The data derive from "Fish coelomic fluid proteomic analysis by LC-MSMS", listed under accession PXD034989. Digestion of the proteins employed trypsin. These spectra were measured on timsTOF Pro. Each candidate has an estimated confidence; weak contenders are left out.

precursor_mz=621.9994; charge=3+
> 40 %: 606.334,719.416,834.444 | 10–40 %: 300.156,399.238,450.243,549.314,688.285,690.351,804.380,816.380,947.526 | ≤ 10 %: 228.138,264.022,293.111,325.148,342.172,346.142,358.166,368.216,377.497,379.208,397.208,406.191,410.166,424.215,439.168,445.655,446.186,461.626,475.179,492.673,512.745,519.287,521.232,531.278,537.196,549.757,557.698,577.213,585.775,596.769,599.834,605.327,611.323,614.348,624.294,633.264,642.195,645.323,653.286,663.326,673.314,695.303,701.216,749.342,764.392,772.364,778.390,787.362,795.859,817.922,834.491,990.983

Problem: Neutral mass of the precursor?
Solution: (m/z − 1.00728) × 3 = 1862.976 Da.

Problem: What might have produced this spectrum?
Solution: {"VAEYLNNLIDLGVAGFR": "near certain"}

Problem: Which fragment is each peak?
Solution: 379.208 = y3+, 450.243 = y4+, 549.314 = y5+, 606.334 = y6+, 719.416 = y7+, 834.444 = y8+, 947.526 = y9+, 300.156 = b3+, 690.351 = b6+, 804.380 = b7+, 673.314 = b6-NH3+, 787.362 = b7-NH3+, 293.111 = EY internal

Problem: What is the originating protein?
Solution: Alpha-amylase (LOC109107245, A0A8C2FFN3, Cyprinus carpio), residues 230 to 246 (other genes whose proteins hold it: 3).

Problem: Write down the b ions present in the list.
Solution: b3, b6 and b7.

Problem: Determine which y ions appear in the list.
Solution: y3, y4, y5, y6, y7, y8 and y9.

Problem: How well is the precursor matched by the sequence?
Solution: The error is -6.8 ppm, given a calculated m/z of 622.0036.